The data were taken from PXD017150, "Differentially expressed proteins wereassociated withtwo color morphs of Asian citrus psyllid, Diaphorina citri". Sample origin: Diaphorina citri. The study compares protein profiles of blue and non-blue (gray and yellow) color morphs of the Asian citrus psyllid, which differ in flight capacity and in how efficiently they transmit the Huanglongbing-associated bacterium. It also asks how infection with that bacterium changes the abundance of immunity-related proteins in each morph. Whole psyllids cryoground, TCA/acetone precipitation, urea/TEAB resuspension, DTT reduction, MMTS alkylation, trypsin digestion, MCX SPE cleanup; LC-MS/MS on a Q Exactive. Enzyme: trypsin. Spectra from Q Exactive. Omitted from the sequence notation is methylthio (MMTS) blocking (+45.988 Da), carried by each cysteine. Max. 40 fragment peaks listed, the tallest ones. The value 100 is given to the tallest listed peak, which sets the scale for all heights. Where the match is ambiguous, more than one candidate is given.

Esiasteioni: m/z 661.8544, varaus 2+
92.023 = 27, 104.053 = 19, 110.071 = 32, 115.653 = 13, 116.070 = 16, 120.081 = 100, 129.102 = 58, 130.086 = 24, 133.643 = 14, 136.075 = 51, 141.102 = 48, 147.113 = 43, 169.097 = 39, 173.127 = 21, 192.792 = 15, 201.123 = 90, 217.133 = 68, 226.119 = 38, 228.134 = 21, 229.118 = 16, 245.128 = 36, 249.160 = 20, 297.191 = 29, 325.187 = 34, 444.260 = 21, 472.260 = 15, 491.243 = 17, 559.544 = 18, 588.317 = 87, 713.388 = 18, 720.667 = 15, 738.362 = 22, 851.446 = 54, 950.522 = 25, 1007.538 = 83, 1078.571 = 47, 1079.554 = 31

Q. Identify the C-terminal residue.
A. K = lysine.

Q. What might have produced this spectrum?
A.
- FPAGVLYEDAIK: 0.99

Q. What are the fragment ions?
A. 120.081 immonium F; 588.317 y11++; 1007.538 y9; 217.133 a2; 129.102 y1-H2O; 851.446 y7; 136.075 immonium Y; 141.102 internal PA-CO; 1078.571 y10; 147.113 y1; 169.097 internal PA; 226.119 internal PAG; 245.128 b2; 325.187 internal PAGV; 950.522 y8; 130.086 y1-NH3; 738.362 y6; 444.260 a5; 228.134 internal AGV; 472.260 b5

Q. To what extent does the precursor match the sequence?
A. The m/z should be 661.8532 in theory, so the error is +1.8 ppm.

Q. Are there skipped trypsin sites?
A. Count: 0.